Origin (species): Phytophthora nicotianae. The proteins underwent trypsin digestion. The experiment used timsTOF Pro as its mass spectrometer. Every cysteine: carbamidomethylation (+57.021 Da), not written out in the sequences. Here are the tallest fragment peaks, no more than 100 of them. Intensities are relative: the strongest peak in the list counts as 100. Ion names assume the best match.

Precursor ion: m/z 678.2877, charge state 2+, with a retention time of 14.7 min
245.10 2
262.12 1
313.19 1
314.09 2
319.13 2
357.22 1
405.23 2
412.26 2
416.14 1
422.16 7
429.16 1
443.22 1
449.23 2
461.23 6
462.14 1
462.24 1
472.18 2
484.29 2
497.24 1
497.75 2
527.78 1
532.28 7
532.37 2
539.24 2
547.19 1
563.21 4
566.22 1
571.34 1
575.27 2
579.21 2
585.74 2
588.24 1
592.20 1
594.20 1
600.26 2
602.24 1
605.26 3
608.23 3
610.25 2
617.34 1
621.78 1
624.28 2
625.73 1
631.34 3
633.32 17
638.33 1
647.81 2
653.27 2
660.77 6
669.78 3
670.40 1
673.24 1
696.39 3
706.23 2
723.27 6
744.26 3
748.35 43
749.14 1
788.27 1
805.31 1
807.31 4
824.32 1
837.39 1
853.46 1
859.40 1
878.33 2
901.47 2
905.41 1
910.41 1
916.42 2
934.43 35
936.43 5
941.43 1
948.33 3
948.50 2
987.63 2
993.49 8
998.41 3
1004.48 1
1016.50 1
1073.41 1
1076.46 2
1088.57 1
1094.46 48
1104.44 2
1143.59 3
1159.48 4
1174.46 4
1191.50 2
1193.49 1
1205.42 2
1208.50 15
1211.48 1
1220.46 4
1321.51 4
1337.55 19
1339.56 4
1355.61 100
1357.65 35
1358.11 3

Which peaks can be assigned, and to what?
y4 461.23, y5 532.28, y6 633.32, y7 748.35, y8 934.43, y9 1094.46, y10 1208.50, b2 262.12, b3 422.16, b4 608.23, b5 723.27, b6 824.32, y8-H2O 916.42, y9-H2O 1076.46, y10-NH3 1191.50, b2-NH3 245.10, b5-NH3 706.23, b7-NH3 878.33, prec-NH3 2+ 669.78, CWD internal 462.14

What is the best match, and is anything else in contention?
FNCWDTAGQEK - 0.99

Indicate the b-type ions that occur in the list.
b2, b3, b4, b5 and b6.

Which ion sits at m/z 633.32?
Ion: y6. m/z: 633.32. Corresponds to the last 6 residues (TAGQEK), charge 1+.